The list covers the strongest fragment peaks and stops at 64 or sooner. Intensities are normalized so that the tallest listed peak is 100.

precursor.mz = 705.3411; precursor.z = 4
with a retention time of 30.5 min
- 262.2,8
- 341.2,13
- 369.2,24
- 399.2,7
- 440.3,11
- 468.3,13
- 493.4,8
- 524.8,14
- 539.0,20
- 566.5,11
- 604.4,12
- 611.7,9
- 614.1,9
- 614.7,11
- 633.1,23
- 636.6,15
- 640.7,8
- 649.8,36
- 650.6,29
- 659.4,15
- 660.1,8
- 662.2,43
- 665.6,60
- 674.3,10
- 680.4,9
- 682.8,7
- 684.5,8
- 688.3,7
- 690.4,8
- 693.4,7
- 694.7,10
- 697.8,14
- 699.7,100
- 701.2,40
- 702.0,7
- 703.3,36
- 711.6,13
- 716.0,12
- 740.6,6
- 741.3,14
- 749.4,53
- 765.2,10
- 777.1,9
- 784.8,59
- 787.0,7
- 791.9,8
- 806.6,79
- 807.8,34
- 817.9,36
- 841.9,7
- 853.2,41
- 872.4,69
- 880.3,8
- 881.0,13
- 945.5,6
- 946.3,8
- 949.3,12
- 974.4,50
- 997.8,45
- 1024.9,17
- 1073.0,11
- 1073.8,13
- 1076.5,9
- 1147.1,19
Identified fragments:
614.1 y4
493.4 y7++ +RTN
699.7 y11++
749.4 y12++ +V
806.6 y13++ +D
945.5 y15++ +FM
974.4 y16++ +G
1024.9 y17++ +T
1073.0 y18++ +P
716.0 y18+++
262.2 b2 +TC(+57.02)
399.2 b3 +H
674.3 b5 +KF
1076.5 b9
539.0 b9++
604.4 b10++ +M
662.2 b11++ +D
711.6 b12++ +V
468.3 y3-NH3
690.4 y11-H2O++
649.8 y16+++ or y10++
853.2 b15++ or y21+++
872.4 b7 or y14++
701.2 p-H2O++++
Assignment: TC(+57.02)HKFPTGFMDVVAIERTNEYFR
How sure: almost certain, 99%
Other contenders: n/a
Elemental formula: C126H188N34O36S2
Monoisotopic mass: 2817.3367 Da
Precursor mass error: -0.5 ppm
Bond coverage: 12 of 22
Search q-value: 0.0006
Source protein: Small ribosomal subunit protein eS4 (rps-4, Q9N3X2)
Protein positions: 77-99
Organism: Caenorhabditis elegans
Order not fixed by the main ion series: T1-C2, K4-F5, V13-E16, R17-N19, E20-R23

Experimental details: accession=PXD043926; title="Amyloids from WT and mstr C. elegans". Species: Caenorhabditis elegans. Experimental condition: strain: N2; genotype: wild type; material: whole worms; time: young adult; extract: amyloid enrichment (water-recovered, NaCl-precipitated insoluble fraction). The protease here was trypsin. Acquisition: HCD on Orbitrap Fusion Lumos. Expect fragment mass errors of up to 0.5 m/z.